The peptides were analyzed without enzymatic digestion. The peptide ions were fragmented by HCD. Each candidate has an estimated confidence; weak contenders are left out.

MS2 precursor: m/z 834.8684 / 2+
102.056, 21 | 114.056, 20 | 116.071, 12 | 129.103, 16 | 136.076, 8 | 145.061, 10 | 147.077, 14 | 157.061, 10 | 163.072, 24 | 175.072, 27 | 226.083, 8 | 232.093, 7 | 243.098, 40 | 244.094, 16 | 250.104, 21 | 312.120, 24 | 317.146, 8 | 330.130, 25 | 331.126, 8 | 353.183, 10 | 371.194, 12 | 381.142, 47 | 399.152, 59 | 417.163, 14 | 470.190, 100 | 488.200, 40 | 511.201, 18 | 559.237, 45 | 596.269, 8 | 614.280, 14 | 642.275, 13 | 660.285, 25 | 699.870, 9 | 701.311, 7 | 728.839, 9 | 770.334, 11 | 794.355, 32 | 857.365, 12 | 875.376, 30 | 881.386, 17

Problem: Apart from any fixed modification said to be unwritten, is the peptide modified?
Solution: Yes, the peptide bears acetylation on the N-terminus.

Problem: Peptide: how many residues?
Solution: 18 amino acid residues.

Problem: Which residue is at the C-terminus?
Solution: G = glycine.

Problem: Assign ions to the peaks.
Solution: 163.072 y2, 250.104 y3, 511.201 y6, 794.355 y9, 881.386 y10, 114.056 b1, 243.098 b2, 330.130 b3, 417.163 b4, 488.200 b5, 559.237 b6, 660.285 b7, 875.376 b9, 145.061 y2-H2O, 232.093 y3-H2O, 312.120 b3-H2O, 399.152 b4-H2O, 470.190 b5-H2O, 642.275 b7-H2O, 770.334 b8-H2O, 857.365 b9-H2O, 147.077 int(SS-CO), 157.061 int(SS-H2O), 175.072 int(SS), 317.146 int(TQS), 371.194 int(SPSV), 102.056 imm(E)

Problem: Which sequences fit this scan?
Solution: [Acetyl]-AESSAATQSPSVSSSSSG, very high, 99%